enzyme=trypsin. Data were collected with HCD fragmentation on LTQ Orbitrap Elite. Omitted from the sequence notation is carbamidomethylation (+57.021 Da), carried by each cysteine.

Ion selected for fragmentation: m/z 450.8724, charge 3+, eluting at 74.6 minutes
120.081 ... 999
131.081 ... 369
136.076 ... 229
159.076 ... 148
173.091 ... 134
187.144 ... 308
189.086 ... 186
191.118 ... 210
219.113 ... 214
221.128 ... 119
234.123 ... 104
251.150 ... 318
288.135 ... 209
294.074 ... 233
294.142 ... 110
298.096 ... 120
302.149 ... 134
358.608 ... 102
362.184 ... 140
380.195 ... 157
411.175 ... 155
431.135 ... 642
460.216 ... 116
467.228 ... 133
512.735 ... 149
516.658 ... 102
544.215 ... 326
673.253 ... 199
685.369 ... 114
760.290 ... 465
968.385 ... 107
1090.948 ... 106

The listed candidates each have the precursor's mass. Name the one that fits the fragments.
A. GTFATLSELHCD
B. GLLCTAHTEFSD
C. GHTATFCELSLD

A; GTFATLSELHCD. The number of matched b and y ions is 6 for A, 0 for B and 0 for C.

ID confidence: 99%
What each peak is: 120.08 imm. F, 131.08 a2, 159.08 b2, 173.09 int. AT, 191.12 int. FA-CO, 219.11 int. FA, 251.15 int. LH, 288.14 b3-H2O, 294.07 y2, 298.10 int. HC, 380.20 int. ELH, 431.14 y3, 460.22 b5-H2O, 544.22 y4, 673.25 y5, 760.29 y6